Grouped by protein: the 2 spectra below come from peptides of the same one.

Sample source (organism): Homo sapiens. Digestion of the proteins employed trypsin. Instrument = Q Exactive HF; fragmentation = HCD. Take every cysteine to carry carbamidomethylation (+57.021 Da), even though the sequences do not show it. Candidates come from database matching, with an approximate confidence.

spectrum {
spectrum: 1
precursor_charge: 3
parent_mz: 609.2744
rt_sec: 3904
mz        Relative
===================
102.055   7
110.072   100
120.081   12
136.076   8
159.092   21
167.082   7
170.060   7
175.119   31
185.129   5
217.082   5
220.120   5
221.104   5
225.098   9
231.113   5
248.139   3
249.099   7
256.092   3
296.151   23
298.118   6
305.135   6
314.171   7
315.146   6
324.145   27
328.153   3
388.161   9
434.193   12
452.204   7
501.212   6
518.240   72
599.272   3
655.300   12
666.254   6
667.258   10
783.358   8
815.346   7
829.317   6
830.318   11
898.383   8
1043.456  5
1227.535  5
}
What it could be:
1. HWQFSELDQHPMDR - 0.99
Peaks accounted for: 175.119 y1+; 518.240 y4+; 655.300 y5+; 328.153 y5++; 783.358 y6+; 898.383 y7+; 1227.535 y10+; 324.145 b2+; 452.204 b3+; 599.272 b4+; 815.346 b6+; 1043.456 b8+; 501.212 y4-NH3+; 434.193 b3-H2O+; 296.151 a2+; 217.082 int(SE); 315.146 int(WQ); 102.055 E immonium; 110.072 H immonium; 120.081 F immonium; 159.092 W immonium

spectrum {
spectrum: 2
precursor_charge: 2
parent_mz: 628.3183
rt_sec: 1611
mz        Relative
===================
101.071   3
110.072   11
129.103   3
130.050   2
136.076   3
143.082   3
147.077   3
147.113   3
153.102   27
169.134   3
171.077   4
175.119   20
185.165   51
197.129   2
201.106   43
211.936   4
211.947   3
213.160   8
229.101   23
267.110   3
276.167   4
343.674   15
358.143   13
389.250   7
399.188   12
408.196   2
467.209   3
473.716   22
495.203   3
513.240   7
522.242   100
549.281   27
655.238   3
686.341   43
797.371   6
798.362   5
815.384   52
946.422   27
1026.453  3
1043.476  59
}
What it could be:
1. LVPMEHCITR - 0.99
Peaks accounted for: 175.119 y1+; 276.167 y2+; 389.250 y3+; 549.281 y4+; 686.341 y5+; 343.674 y5++; 815.384 y6+; 408.196 y6++; 946.422 y7+; 473.716 y7++; 1043.476 y8+; 522.242 y8++; 213.160 b2+; 797.371 y6-H2O+; 798.362 y6-NH3+; 399.188 y6-H2O++; 1026.453 y8-NH3+; 513.240 y8-H2O++; 185.165 a2+; 169.134 int(VP-CO); 197.129 int(VP); 201.106 int(PM-CO); 229.101 int(PM); 267.110 int(EH); 358.143 int(PME); 495.203 int(PMEH); 655.238 int(PMEHC); 110.072 H immonium

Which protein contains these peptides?
SPARC-like protein 1 (SPARCL1, Q14515).

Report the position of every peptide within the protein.
HWQFSELDQHPMDR (593-606), LVPMEHCITR (620-629).

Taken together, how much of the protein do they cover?
The protein has 664 residues and they cover 24 of them (4%).